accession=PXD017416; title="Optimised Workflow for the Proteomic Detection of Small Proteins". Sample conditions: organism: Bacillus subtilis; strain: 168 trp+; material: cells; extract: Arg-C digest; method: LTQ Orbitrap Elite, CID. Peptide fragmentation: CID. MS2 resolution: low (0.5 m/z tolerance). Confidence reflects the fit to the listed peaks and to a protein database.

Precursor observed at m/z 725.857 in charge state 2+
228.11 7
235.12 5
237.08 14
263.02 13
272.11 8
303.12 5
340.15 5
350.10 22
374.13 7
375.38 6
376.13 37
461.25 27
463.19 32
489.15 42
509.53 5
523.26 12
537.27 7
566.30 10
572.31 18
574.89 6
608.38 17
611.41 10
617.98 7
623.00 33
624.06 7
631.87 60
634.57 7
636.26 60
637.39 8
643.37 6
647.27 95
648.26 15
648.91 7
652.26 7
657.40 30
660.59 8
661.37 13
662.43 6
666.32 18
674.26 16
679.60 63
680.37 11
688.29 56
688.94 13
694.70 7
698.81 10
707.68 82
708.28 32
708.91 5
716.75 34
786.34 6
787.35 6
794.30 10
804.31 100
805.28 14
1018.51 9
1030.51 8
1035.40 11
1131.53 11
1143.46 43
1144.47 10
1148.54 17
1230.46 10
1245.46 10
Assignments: y6 at 647.27 | y7 +F at 794.30 | b6 at 657.40 | b7 +F at 804.31 | b9 +PE at 1030.51 | b10 +I at 1143.46 | b10++ at 572.31 | b11 +S at 1230.46 | b12++ +T at 666.32 | y10-NH3 at 1148.54 | b7-H2O at 786.34 | b7-NH3 at 787.35 | parent-H2O++ at 716.75 | y6 isotope at 648.26 | b7 isotope at 805.28 | b10 isotope at 1144.47
Matches:
1. LDGKNEFPEISTT	0.99
PTMs: none; Monoisotopic mass: 1449.6987 Da; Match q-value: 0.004; Neutral mass: 1449.699 Da; Termini: one end was not made by the enzyme